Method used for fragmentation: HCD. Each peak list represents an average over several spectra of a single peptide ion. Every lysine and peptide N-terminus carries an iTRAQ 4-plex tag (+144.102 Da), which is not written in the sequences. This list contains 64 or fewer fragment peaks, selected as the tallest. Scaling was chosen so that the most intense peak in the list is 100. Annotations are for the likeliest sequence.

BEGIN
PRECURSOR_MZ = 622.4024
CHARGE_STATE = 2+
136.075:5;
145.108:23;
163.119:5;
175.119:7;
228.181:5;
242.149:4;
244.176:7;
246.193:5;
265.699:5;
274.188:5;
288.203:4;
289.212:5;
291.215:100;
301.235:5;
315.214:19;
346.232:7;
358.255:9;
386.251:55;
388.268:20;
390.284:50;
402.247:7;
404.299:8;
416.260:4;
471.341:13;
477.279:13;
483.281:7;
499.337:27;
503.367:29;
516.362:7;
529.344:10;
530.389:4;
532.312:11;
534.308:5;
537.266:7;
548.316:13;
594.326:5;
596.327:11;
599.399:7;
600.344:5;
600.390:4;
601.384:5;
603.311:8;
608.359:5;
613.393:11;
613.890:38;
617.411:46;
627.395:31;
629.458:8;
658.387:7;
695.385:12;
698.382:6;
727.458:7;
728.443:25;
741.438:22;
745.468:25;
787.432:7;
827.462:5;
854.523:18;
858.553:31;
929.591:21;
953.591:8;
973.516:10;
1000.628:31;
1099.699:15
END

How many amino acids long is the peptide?
Its length is 9 residues.

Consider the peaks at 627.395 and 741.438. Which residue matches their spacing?
That is a gap of 114.043, so it matches asparagine (N) (residue mass 114.043).

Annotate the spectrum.
  291.215 y1 +K
  390.284 y2 +V
  503.367 y3 +L
  617.411 y4 +N
  745.468 y5 +Q
  858.553 y6 +L
  929.591 y7 +A
  1000.628 y8 +A
  244.176 b1 +V
  315.214 b2 +A
  386.251 b3 +A
  499.337 b4 +L
  627.395 b5 +Q
  741.438 b6 +N
  854.523 b7 +L
  953.591 b8 +V
  274.188 y1-NH3
  599.399 y4-H2O
  600.390 y4-NH3
  728.443 y5-NH3
  358.255 a3
  471.341 a4
  613.393 precursor-H2O^2
  613.890 precursor-NH3^2
  242.149 int. LQ
  145.108 tag ion

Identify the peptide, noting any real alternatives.
1) VAALQNLVK [0.99]

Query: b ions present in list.
b1, b2, b3, b4, b5, b6, b7 and b8.

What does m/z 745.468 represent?
The m/z 745.468 peak is y5, meaning the last 5 residues (QNLVK), charge 1+.